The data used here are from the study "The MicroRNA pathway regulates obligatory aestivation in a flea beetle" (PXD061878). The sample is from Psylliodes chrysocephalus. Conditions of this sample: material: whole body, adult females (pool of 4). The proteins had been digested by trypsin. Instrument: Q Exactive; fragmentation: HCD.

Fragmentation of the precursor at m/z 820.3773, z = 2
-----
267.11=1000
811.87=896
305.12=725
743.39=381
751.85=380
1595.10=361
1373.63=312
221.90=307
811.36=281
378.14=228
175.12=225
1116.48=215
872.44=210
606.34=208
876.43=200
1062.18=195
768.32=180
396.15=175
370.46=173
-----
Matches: {"HEEKEDEHGQVFR": 0.99}
Modified residues: none; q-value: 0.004; Source protein: SHSP domain-containing protein (PSYICH_LOCUS12577, A0A9P0D5B1); Position in protein: 109-121; Neutral mass: 1638.740 Da; Residues the ladder does not order: K4-D6, G9-F12
Assigned peaks:
ion	m/z
y1	175.12
y5	606.34
y6	743.39
y7	872.44
y11	1373.63
y12++	751.85
b2	267.11
b3	396.15
b6	768.32
b3-H2O	378.14
precursor-NH3++	811.87